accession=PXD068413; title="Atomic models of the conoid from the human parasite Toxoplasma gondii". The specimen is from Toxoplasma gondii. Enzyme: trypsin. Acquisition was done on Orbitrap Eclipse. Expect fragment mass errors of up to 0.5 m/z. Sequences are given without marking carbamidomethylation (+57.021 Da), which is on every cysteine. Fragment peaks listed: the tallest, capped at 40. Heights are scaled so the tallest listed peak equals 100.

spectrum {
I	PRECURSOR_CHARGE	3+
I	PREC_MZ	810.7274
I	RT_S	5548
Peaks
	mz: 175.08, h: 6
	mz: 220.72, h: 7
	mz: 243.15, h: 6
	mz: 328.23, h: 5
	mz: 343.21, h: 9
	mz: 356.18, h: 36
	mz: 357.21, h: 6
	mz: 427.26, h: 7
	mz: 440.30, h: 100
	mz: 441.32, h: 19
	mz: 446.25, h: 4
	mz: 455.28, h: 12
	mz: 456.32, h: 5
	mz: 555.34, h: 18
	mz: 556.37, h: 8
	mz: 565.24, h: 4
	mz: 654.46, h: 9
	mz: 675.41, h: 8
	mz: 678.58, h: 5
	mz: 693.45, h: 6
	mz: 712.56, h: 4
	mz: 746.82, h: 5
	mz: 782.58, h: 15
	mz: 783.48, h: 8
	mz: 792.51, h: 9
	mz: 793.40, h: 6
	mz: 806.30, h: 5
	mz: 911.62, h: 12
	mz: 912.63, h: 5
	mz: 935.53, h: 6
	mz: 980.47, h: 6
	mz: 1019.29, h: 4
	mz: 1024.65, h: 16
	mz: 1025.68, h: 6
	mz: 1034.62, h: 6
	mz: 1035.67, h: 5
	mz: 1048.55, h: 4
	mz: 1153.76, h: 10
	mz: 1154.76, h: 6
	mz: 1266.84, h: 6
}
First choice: CIVVGGSM[+15.9949]DTQLELEQVDPPAR (99%)
Molecular formula: C101H168N28O37S2
Theoretical neutral mass: 2429.1567 Da
Error: +1.5 ppm
Peak annotations: y_4 at 440.30, y_4 isotope at 441.32, y_5 at 555.34, y_9 at 1024.65, y_7 at 782.58, b_4-NH3 at 455.28, y_8 at 911.62, y_10 at 1153.76, a_8 at 792.51, y_6 at 654.46, y_3 at 343.21, y_5 isotope at 556.37, y_7 isotope at 783.48, y_4++ at 220.72, y_9 isotope at 1025.68, y_11 at 1266.84, y_1 at 175.08, b_9 at 935.53, y_10 isotope at 1154.76, y_14++ at 806.30, y_8 isotope at 912.63